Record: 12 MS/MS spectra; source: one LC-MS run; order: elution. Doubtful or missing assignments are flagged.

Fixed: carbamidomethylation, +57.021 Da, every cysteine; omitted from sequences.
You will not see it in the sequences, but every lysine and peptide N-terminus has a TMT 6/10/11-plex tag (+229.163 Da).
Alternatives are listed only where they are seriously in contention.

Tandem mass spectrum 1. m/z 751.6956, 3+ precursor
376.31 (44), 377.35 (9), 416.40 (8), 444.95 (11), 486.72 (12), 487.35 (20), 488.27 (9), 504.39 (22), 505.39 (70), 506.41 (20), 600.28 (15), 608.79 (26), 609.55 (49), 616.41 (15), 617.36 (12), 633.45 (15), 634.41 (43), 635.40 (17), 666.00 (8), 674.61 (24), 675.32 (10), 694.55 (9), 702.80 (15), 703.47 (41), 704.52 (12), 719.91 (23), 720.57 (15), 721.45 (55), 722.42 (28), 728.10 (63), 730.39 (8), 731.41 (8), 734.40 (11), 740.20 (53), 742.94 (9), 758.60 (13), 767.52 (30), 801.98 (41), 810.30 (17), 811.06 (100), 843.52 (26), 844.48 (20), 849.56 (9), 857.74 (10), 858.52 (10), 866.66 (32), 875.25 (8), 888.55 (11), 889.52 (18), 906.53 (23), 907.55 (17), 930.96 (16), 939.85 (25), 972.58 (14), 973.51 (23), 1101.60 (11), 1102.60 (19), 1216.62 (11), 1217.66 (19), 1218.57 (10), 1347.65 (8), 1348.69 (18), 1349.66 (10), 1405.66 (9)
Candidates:
1) NSGQNLEEDMGQSEQ(deam)K | 0.85
2) NSGQNLEEDMGQ(deam)SEQK | 0.10
Chemical formula: C85[13C]8H151N23[15N]2O37S; Observed mass: 2252.065 Da
Marked peaks (first sequence): {"505.39": "y2", "721.45": "y4", "376.31": "y1", "634.41": "y3", "722.42": "y4 isotope", "843.52": "b6", "608.79": "b9^2", "674.61": "b10^2", "906.53": "y6", "487.35": "y2-H2O", "506.41": "y2 isotope", "889.52": "y6-NH3", "635.40": "y3 isotope", "702.80": "b11^2", "616.41": "b4", "972.58": "b7", "1216.62": "b9", "888.55": "y6-H2O", "1101.60": "b8", "849.56": "y5", "377.35": "y1 isotope", "416.40": "y5-H2O^2", "730.39": "b5", "1347.65": "b10"}

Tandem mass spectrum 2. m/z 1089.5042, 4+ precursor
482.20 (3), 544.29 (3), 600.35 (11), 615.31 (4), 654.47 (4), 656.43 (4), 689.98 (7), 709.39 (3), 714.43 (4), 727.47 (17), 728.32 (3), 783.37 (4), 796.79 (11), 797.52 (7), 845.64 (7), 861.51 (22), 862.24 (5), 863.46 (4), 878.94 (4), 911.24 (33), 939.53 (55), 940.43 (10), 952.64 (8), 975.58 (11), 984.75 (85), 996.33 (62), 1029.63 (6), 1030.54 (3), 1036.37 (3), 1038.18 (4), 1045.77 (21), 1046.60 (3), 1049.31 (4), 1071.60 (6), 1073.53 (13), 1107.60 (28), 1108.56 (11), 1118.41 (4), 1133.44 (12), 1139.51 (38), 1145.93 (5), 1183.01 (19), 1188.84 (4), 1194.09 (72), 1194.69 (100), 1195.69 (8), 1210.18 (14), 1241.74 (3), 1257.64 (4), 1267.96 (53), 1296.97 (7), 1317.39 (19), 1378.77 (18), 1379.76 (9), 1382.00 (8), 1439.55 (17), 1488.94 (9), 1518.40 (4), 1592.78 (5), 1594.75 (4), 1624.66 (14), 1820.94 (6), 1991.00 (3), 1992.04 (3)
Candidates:
1) HDSSAPDPAPDSADEVM(ox)PEAVPEVASEPGLESASHPNVDR selected as M+1 | 0.90
Chemical formula: C179[13C]4H282N49[15N]O71S; Observed mass: 4353.988 Da (M+1 peak)
Marked peaks: {"984.75": "b17^2", "1194.09": "y23^2", "996.33": "y19^2", "939.53": "b7", "1267.96": "y24^2", "1139.51": "y33^3", "911.24": "b16^2", "1107.60": "b9", "861.51": "b15^2", "1045.77": "y20^2", "1317.39": "y25^2", "1183.01": "b21^2", "1378.77": "y13", "1439.55": "y27^2", "727.47": "b5", "1210.18": "y35^3", "1624.66": "y31^2", "1133.44": "b20^2 or y33-H2O^3", "796.79": "y23^3 or b14^2", "1108.56": "b9 isotope", "975.58": "b17-H2O^2", "600.35": "y5", "940.43": "b7 isotope", "1488.94": "b27^2", "1379.76": "y13 isotope", "1382.00": "y26^2", "845.64": "y24^3", "689.98": "y13^2", "1820.94": "b16", "1592.78": "b14", "1518.40": "y29^2", "656.43": "b4", "1594.75": "y15", "1992.04": "y19 isotope", "482.20": "b2", "728.32": "b5 isotope", "709.39": "b5-H2O", "1991.00": "y19"}

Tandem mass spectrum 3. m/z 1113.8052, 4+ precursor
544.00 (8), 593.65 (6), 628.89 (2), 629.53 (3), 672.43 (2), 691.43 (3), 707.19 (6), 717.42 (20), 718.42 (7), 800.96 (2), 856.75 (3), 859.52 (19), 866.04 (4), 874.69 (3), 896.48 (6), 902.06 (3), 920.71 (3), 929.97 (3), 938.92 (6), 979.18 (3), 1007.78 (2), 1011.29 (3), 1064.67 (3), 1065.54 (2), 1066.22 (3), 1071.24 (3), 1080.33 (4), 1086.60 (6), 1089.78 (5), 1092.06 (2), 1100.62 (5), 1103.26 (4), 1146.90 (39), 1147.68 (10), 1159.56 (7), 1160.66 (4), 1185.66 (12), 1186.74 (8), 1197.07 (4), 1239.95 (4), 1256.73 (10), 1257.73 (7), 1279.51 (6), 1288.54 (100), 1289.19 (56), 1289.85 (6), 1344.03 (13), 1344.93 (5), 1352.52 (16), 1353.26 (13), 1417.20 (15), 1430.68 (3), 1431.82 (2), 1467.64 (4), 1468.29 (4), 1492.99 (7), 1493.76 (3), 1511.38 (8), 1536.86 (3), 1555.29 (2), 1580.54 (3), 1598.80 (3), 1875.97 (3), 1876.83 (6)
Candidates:
1) SSPSEPSNAVASSSTEQPSVSPSSSVFSQHAIGSSTEVQK selected as M+2 | 0.80
2) SSPSEPSNAVASSSTEQ(deam)PSVSPSSSVFSQHAIGSSTEVQK selected as M+1 | 0.05
3) anything else | 0.15
Observed mass: 4451.192 Da (M+2 peak)
Marked peaks (first sequence): {"1288.54": "y23^2 or y36^3", "1146.90": "y20^2", "717.42": "b5", "859.52": "y23^3", "1352.52": "y24^2 or b26^2", "1185.66": "b10", "1256.73": "b11", "1186.74": "b10 isotope", "718.42": "b5 isotope", "1257.73": "b11 isotope", "1086.60": "b9", "1103.26": "y19^2", "920.71": "y6", "1430.68": "b13", "1875.97": "b17", "1064.67": "y8", "1431.82": "b13 isotope"}

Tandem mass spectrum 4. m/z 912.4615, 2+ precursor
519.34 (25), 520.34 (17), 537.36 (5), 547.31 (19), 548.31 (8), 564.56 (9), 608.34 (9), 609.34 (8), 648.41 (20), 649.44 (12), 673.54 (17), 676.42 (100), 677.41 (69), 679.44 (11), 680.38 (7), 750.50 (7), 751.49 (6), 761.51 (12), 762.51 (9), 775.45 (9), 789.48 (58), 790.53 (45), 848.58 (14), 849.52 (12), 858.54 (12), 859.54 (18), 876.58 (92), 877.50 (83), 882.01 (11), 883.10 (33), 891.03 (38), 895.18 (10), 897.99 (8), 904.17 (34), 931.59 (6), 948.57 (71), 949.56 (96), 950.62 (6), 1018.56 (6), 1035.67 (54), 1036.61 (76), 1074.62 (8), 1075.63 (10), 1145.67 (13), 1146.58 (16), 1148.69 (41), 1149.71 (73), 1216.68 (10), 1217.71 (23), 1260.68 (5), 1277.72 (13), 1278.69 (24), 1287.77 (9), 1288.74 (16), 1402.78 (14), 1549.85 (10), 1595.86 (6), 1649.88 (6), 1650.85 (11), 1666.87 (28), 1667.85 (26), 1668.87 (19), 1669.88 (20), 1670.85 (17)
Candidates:
1) N(-nh3)GYELSPTAAANFTR | 0.70
2) anything else | 0.30
Observed mass: 1822.908 Da
Marked peaks: {"676.42": "b4", "876.58": "b6", "948.57": "y9", "789.48": "b5", "1035.67": "y10", "1148.69": "y11", "519.34": "a3 or y4-H2O", "648.41": "a4", "547.31": "b3", "859.54": "b6-NH3", "848.58": "a6", "1277.72": "y12", "1145.67": "b9", "761.51": "a5", "858.54": "b6-H2O", "679.44": "y6", "1216.68": "b10", "608.34": "y5", "1287.77": "b11", "548.31": "b3 isotope", "1074.62": "b8", "750.50": "y7", "931.59": "y9-NH3", "1018.56": "y10-NH3", "1649.88": "b14", "537.36": "y4", "1260.68": "y12-NH3"}

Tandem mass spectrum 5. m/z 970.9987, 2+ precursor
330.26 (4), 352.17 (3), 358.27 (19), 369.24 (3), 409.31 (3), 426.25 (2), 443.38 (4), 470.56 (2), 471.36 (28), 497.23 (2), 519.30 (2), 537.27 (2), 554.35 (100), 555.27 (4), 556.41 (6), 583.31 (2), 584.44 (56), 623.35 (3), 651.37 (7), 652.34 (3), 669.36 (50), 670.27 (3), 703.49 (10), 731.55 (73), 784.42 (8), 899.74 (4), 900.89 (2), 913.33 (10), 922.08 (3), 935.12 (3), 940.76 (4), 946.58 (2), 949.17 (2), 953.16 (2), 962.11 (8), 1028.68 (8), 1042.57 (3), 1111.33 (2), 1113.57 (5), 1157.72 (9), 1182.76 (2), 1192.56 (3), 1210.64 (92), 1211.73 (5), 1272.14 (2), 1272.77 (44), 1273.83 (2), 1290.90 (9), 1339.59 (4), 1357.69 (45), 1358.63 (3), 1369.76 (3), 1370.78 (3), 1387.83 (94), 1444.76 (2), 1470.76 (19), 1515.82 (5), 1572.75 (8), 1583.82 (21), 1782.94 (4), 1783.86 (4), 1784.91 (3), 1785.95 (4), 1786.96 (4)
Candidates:
1) QLLFPAEEDN(deam)GAGPPR | 0.99
Chemical formula: C83[13C]4H134N21[15N]O28; Observed mass: 1939.983 Da
Marked peaks: {"554.35": "y6", "1387.83": "b10", "1210.64": "y12", "731.55": "b4", "584.44": "b3", "669.36": "y7", "1357.69": "y13", "1272.77": "b9", "471.36": "b2", "1583.82": "y15", "1470.76": "y14", "358.27": "b1", "913.33": "y9", "703.49": "a4", "1157.72": "b8", "1572.75": "b13", "784.42": "y8", "1028.68": "b7", "962.11": "precursor-H2O^2", "651.37": "y7-H2O", "556.41": "a3", "1515.82": "b12", "1113.57": "y11", "1211.73": "y12 isotope", "443.38": "a2", "899.74": "b6", "1339.59": "y13-H2O", "330.26": "a1", "555.27": "y6 isotope", "369.24": "y3", "1369.76": "b10-H2O", "1042.57": "y10", "1358.63": "y13 isotope", "409.31": "y4-NH3", "352.17": "y3-NH3", "1192.56": "y12-H2O", "670.27": "y7 isotope", "900.89": "b6 isotope", "537.27": "y6-NH3", "426.25": "y4", "497.23": "y5", "1273.83": "b9 isotope", "1444.76": "b11"}

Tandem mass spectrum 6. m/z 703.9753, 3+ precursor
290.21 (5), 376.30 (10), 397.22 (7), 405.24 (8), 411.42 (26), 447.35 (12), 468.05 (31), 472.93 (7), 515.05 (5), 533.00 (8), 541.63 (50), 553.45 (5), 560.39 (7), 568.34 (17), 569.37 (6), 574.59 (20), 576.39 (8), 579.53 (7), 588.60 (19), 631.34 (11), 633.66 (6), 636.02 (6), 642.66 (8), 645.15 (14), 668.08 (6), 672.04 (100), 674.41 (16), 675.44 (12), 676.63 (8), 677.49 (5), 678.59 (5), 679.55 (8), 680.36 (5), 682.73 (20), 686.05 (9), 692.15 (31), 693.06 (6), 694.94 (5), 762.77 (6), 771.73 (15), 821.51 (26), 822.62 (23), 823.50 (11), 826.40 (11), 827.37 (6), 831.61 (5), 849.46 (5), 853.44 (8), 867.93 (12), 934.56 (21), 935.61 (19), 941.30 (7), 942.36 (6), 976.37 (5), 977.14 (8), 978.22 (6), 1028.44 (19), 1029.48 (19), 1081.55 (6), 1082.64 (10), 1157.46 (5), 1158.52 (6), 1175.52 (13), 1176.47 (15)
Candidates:
1) GLCNFLM(ox)SDEEYDDR selected as M+1 | 0.98
Chemical formula: C85[13C]4H134N21[15N]O33S2; Observed mass: 2108.904 Da (M+1 peak)
Marked peaks: {"541.63": "b7^2", "468.05": "b6^2", "411.42": "b5^2", "821.51": "b5", "934.56": "b6", "1028.44": "y8", "588.60": "y9^2", "568.34": "y4", "674.41": "b4", "771.73": "b11^2", "645.15": "y10^2", "1175.52": "y9", "826.40": "y6", "642.66": "b9^2", "405.24": "y3", "560.39": "b3", "941.30": "y7", "569.37": "y4 isotope", "827.37": "y6 isotope", "1081.55": "b7", "290.21": "y2", "1157.46": "y9-H2O"}

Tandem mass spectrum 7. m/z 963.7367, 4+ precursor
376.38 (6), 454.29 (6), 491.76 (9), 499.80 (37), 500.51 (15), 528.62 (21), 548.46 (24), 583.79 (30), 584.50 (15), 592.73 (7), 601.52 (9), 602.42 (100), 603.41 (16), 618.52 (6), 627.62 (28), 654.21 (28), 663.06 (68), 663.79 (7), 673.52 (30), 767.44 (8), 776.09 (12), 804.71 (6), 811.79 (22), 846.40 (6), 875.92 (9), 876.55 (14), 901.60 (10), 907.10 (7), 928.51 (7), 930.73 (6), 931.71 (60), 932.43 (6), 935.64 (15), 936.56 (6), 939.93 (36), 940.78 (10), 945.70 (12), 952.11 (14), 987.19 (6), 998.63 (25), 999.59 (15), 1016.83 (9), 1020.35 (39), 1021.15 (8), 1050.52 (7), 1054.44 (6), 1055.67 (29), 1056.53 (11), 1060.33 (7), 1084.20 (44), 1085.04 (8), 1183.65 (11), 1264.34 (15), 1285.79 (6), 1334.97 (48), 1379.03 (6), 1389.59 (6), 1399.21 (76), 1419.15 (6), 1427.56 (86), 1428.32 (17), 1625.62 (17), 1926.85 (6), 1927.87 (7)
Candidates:
1) RVESPALLASAPEAEGACPSCEGVQGPPMAPEK selected as M+1 | 0.98
Chemical formula: C158[13C]8H270N42[15N]2O54S3; Observed mass: 3850.918 Da (M+1 peak)
Marked peaks: {"602.42": "y3", "1427.56": "b26^2", "663.06": "b11^2", "1334.97": "b24^2", "1020.35": "b18^2", "499.80": "y7^2", "939.93": "b17^2", "583.79": "b9^2", "673.52": "y4", "1055.67": "y8", "627.62": "b10^2", "998.63": "y7", "548.46": "b8^2", "811.79": "b14^2", "528.62": "y8^2", "1625.62": "b30^2", "603.41": "y3 isotope", "1264.34": "y22^2", "999.59": "y7 isotope", "776.09": "b13^2", "1056.53": "y8 isotope", "1183.65": "y9", "901.60": "y6", "875.92": "b15^2", "491.76": "b7^2", "907.10": "y15^2", "592.73": "y9^2", "376.38": "y1", "987.19": "y16^2", "804.71": "y5", "1379.03": "y25^2"}

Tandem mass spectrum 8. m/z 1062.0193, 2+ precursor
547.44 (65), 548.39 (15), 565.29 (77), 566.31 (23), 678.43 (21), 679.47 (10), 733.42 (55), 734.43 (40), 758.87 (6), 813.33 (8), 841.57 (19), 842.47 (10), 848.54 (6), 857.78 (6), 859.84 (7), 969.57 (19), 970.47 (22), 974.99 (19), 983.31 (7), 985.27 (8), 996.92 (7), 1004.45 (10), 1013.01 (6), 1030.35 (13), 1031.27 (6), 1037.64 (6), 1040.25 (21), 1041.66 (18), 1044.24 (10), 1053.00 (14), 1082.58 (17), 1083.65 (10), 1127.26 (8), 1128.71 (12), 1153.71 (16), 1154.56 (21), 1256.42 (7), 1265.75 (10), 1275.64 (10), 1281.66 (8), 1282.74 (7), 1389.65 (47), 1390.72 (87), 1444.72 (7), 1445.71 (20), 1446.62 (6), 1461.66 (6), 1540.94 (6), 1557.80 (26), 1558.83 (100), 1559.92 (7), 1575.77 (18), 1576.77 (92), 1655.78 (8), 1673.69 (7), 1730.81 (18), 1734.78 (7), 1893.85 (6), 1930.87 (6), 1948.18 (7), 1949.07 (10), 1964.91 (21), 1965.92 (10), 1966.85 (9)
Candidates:
1) YGDLYQ(deam)ASFDADSATLR | 0.90
Chemical formula: C91[13C]4H140N21[15N]O33; Observed mass: 2122.024 Da
Marked peaks: {"1558.83": "y14", "1576.77": "b12", "1390.72": "b10", "565.29": "b3", "547.44": "y5", "733.42": "y7", "566.31": "b3 isotope", "970.47": "b6", "678.43": "b4", "1445.71": "y13", "841.57": "b5", "1730.81": "y16", "1041.66": "b7", "1082.58": "y10", "1153.71": "y11", "548.39": "y5 isotope", "1053.00": "precursor-H2O^2", "1128.71": "b8", "679.47": "b4 isotope", "1275.64": "b9", "1083.65": "y10 isotope", "1949.07": "b16", "842.47": "b5 isotope", "1655.78": "y15-H2O", "1444.72": "b11-NH3", "1734.78": "b14", "1673.69": "y15", "1559.92": "y14 isotope", "848.54": "y8", "1461.66": "b11", "1540.94": "y14-H2O", "1930.87": "b16-H2O", "1446.62": "y13 isotope"}

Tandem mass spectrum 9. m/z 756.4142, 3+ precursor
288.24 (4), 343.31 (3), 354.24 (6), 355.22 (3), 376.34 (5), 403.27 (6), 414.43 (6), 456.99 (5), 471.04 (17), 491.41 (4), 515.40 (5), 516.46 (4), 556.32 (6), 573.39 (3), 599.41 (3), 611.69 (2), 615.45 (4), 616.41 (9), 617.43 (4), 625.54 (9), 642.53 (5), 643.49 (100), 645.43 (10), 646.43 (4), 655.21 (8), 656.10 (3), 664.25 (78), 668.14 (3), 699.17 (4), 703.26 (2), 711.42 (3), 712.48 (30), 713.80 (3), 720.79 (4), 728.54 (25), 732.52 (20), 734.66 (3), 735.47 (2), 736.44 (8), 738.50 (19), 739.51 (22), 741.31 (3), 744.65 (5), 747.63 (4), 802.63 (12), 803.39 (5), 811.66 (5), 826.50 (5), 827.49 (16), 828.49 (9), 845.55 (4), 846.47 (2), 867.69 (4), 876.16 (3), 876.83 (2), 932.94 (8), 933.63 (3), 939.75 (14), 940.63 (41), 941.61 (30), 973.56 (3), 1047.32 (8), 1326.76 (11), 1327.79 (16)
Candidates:
1) ITGDPNIPAGQQTVEIDLR selected as M+1 | 0.98
Chemical formula: C95[13C]4H165N26[15N]O33; Observed mass: 2266.221 Da (M+1 peak)
Marked peaks: {"664.25": "y12^2", "940.63": "b7", "941.61": "b7 isotope", "471.04": "b7^2", "827.49": "b6", "802.63": "b14-H2O^2", "1326.76": "y12", "645.43": "y5", "616.41": "b4", "932.94": "b16^2", "403.27": "y3", "811.66": "b14^2", "615.45": "y11^2", "646.43": "y5 isotope", "617.43": "b4 isotope", "845.55": "y7", "288.24": "y2", "876.16": "b15^2", "343.31": "b1", "973.56": "y8", "846.47": "y7 isotope"}

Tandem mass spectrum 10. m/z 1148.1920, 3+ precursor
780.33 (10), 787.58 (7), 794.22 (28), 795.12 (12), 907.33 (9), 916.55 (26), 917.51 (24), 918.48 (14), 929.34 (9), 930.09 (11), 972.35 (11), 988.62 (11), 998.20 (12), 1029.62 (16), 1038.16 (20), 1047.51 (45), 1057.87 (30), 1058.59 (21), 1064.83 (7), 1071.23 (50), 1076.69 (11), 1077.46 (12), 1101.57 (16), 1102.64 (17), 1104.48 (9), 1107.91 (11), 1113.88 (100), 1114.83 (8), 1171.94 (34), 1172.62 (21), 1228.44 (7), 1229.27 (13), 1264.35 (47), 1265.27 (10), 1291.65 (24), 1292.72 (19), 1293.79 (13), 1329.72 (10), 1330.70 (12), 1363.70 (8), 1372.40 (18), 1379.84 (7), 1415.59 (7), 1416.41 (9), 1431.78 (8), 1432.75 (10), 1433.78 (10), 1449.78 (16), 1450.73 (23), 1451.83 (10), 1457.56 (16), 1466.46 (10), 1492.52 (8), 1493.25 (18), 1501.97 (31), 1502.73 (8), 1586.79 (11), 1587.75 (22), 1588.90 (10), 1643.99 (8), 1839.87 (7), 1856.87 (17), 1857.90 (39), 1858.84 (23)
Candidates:
1) LAEEEDLFDSAHPEEGDLDLASESTAHAQS | 0.90
Chemical formula: C142[13C]4H221N36[15N]O59; Observed mass: 3441.554 Da; Peptide ends: one end was not made by the enzyme
Marked peaks: {"1264.35": "y24^2", "1171.94": "b19^2", "1057.87": "b17^2", "794.22": "b12^2", "916.55": "b6", "917.51": "y9", "1291.65": "b9", "1450.73": "y27^2", "1292.72": "b9 isotope", "1856.87": "y18", "1029.62": "b7", "1101.57": "y11", "1449.78": "b11", "918.48": "y9 isotope", "1076.69": "y21^2", "988.62": "y10 or y19-H2O^2", "1586.79": "b12", "1329.72": "y13", "929.34": "y18^2", "1431.78": "b11-H2O", "1839.87": "y18-NH3", "1228.44": "b20^2", "1415.59": "b24^2"}

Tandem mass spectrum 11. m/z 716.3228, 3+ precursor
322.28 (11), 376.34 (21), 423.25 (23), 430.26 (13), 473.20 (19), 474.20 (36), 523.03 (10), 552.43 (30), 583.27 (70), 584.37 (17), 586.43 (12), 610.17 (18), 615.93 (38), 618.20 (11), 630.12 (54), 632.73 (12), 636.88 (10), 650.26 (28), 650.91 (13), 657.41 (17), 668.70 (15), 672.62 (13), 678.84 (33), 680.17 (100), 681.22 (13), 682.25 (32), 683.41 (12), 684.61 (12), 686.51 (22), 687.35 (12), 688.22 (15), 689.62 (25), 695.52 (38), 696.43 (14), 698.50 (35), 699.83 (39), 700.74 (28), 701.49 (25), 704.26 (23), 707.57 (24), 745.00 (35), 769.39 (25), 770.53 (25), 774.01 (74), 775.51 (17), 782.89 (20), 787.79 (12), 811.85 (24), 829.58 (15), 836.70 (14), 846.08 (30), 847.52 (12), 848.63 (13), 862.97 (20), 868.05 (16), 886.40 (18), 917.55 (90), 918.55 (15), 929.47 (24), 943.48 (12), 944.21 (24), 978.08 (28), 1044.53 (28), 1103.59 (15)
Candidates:
1) PAADEGFWDCSVCTFR | 0.99
Chemical formula: C91[13C]4H136N23[15N]O29S2; Observed mass: 2145.947 Da
Marked peaks: {"917.55": "b7", "583.27": "y4", "615.93": "y9^2", "682.25": "y5", "552.43": "b8^2", "1044.53": "y8", "770.53": "b6", "769.39": "y6", "929.47": "y7", "423.25": "y3", "862.97": "b13^2", "918.55": "b7 isotope", "1103.59": "b8", "683.41": "y5 isotope", "322.28": "y2", "523.03": "y8^2"}

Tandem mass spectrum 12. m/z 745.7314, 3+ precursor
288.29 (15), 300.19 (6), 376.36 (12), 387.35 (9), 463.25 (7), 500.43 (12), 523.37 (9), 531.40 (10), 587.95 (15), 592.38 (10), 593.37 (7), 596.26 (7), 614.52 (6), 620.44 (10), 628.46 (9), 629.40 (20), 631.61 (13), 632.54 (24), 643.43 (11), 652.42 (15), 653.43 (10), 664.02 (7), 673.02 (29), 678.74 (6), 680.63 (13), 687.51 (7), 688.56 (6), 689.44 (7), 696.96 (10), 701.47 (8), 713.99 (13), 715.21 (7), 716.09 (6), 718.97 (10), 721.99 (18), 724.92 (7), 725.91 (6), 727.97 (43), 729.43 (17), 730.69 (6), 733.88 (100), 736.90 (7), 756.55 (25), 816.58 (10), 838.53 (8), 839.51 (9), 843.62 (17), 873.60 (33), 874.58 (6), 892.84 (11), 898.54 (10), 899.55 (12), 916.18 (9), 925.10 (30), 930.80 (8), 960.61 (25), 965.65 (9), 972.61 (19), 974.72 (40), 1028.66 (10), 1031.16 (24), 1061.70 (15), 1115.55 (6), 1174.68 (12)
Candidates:
1) IWNLSEN(deam)STSGSTQLVLR | 0.95
Chemical formula: C94[13C]4H160N25[15N]O33; Observed mass: 2234.172 Da
Marked peaks: {"974.72": "b16^2", "873.60": "y8", "925.10": "b15^2", "673.02": "b10-H2O^2", "756.55": "b4", "960.61": "y9", "1031.16": "b17^2", "632.54": "y12^2", "629.40": "b9-H2O^2", "972.61": "b6", "843.62": "b5", "729.43": "y6", "1061.70": "y10", "288.29": "y2", "1174.68": "b8", "500.43": "y4", "643.43": "b3", "696.96": "y13^2", "816.58": "y7", "531.40": "y10^2", "387.35": "y3", "965.65": "b16-H2O^2", "916.18": "b15-H2O^2", "628.46": "y5", "701.47": "b11-H2O^2", "874.58": "y8 isotope"}

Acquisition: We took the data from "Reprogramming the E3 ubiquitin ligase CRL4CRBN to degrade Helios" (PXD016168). In terms of species, the sample is from Homo sapiens. Conditions of this sample: run type: fraction series; strain: Jurkat; material: cells; health: T-cell acute lymphoblastic leukemia cell line; time: 4 hours; tmt channels: vehicle (DMSO) x3, ALV1 1 µM, ALV2 1 µM; fraction: 21. The peptides come from proteins digested with trypsin. Instrument and fragmentation method: Orbitrap Fusion Lumos, CID. Fragment tolerance: 0.5 m/z.